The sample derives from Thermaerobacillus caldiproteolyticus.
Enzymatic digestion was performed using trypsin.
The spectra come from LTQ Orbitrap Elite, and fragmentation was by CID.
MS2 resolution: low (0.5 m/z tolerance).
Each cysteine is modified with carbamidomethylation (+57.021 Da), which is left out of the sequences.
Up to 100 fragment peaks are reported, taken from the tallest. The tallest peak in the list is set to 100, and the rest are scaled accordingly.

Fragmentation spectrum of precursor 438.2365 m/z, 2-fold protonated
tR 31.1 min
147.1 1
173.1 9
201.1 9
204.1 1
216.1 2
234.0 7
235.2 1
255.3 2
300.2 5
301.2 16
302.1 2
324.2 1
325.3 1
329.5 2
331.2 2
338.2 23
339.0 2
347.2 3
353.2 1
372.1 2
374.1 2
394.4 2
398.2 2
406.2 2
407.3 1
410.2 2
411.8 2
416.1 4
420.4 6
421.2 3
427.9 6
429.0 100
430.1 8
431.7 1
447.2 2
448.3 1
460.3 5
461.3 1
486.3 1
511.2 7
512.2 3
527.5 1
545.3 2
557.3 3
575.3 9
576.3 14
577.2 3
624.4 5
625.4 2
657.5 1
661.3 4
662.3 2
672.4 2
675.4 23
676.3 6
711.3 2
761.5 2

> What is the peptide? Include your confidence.
- SLVM(+15.99)GAPGK - 0.99

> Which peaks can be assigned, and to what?
173.1 -> a2, 201.1 -> b2, 300.2 -> b3, 301.2 -> y3, 338.2 -> y7^2, 429.0 -> precursor-H2O^2, 557.3 -> b6-H2O, 575.3 -> b6, 576.3 -> y6, 577.2 -> y6 M+1, 675.4 -> y7, 676.3 -> y7 M+1

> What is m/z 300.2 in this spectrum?
The peak at m/z 300.2 is b3: the first 3 residues (SLV), charge 1+.

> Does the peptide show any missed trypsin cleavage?
The peptide contains none.

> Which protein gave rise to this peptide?
Carbonic anhydrase/acetyltransferase-like protein (Isoleucine patch superfamily) (HNR31_001952, A0A7V9Z6Z7), residues 130 to 138.